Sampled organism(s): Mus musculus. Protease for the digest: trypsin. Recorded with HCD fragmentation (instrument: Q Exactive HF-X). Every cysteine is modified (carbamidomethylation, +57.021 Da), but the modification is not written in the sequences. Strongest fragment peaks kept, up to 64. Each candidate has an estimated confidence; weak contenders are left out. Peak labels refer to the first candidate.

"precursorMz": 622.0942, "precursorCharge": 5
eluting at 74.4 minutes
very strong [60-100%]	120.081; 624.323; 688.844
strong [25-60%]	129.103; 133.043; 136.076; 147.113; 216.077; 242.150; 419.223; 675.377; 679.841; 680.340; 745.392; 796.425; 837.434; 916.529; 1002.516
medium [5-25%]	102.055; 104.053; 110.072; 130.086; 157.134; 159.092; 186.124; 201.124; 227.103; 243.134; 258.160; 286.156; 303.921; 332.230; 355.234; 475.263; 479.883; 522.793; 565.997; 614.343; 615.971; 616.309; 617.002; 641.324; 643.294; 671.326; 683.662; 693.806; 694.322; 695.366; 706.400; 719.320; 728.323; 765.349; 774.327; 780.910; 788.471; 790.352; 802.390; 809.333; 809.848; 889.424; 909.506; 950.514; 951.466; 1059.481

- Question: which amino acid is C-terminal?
  It is lysine (K).

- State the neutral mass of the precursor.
  3105.435 Da, found by subtracting 1.00728 from the m/z and multiplying the difference by 5.

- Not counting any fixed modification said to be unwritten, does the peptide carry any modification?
  None.

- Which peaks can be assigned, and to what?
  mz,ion
102.06,E immonium
110.07,H immonium
120.08,F immonium
129.10,y1-H2O
130.09,y1-NH3
133.04,C(cam) immonium
147.11,y1
159.09,W immonium
186.12,internal-GK
227.10,internal-PE
243.13,internal-LE
258.16,a2
286.16,b2
332.23,y3
624.32,y12^2
643.29,b10^2
679.84,y13-H2O^2
680.34,y13-NH3^2
688.84,y13^2
693.81,b11^2
695.37,y6
745.39,y14^2
780.91,y15^2
796.43,y7
802.39,b6
809.33,b13^2
909.51,y8
1059.48,b8

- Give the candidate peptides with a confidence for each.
  WVCKDLPCPETCALEGGSHITTFDGKK (99%)

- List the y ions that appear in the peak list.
  y1, y3, y6, y7, y8, y12, y13, y14 and y15.

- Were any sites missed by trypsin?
  Count: 2. Location: after K4 and K26.